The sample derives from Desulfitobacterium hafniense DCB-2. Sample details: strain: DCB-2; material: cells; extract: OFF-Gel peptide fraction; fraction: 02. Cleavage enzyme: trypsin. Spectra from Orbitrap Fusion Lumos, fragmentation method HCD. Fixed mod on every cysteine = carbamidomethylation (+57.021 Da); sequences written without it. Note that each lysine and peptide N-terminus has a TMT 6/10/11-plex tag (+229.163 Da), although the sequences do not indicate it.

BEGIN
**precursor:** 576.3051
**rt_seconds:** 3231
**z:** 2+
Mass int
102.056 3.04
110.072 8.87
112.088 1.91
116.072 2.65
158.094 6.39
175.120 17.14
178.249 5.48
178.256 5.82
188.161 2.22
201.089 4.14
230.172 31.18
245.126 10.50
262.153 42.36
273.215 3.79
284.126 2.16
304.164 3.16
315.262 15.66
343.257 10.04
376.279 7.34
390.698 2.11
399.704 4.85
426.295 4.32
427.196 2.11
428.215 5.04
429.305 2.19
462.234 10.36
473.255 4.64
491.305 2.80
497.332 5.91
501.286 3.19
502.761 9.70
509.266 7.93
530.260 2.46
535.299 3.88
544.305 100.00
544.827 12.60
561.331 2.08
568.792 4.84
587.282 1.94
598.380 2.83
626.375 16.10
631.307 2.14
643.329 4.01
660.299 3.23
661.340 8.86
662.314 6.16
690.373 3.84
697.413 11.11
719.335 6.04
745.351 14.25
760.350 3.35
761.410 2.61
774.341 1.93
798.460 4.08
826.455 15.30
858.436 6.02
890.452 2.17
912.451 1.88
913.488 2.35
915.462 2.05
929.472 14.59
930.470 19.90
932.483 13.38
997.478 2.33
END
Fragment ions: 175.120 y1 +R; 262.153 y2 +S; 462.234 y4 +AE; 662.314 y6 +AE; 343.257 b1 +L; 561.331 b3 +M(ox)A; 690.373 b4 +E; 761.410 b5 +A; 890.452 b6 +E; 158.094 y1-NH3; 245.126 y2-NH3; 745.351 y7-CH4SO; 426.295 b2-CH4SO; 497.332 b3-CH4SO; 626.375 b4-CH4SO; 697.413 b5-CH4SO; 826.455 b6-CH4SO; 913.488 b7-CH4SO; 315.262 a1; 544.305 prec-CH4SO^2; 102.056 immonium E; 112.088 immonium R-NH3; 230.172 tag ion
Putative IDs: {"LM(ox)AEAESR": 0.99}
Calculated mass: 1150.5855 Da | From protein: Secreted protein (Dhaf_3465, B8FQ22) | Organism: Desulfitobacterium hafniense